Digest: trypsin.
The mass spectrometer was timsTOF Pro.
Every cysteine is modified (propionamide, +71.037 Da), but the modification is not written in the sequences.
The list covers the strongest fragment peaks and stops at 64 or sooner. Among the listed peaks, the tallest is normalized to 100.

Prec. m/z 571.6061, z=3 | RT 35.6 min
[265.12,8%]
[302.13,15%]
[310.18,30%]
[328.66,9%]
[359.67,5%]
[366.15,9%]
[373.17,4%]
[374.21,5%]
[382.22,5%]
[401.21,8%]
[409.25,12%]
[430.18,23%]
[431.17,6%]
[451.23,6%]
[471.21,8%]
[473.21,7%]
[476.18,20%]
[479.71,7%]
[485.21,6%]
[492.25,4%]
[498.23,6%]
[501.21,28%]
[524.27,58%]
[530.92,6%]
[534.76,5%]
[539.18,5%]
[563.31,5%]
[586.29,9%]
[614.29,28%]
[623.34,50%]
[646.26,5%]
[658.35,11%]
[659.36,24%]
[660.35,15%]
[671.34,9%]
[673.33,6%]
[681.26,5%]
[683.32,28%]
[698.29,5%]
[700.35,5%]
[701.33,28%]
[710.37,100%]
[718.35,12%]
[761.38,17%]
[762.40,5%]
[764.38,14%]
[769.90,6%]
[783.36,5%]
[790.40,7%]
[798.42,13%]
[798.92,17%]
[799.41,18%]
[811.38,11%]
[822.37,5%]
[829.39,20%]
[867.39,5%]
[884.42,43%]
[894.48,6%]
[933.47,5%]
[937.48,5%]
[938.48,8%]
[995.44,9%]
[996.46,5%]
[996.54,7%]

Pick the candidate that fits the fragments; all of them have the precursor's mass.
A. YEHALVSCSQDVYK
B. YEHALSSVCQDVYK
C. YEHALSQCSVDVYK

C, that is, YEHALSQCSVDVYK. Matched b and y ions per candidate: 6 for A, 7 for B and 11 for C.

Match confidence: 0.99
Ion assignments:
265.12  a2
310.18  y2
401.21  int SVDV
409.25  y3
430.18  b3
451.23  int EHAL
476.18  int CSVD
498.23  y8-NH3++
501.21  b4
524.27  y4
614.29  b5
623.34  y5
673.33  a6
683.32  b6-H2O
701.33  b6
710.37  y6
811.38  b7-H2O
829.39  b7
867.39  y7-NH3
884.42  y7
995.44  y8-NH3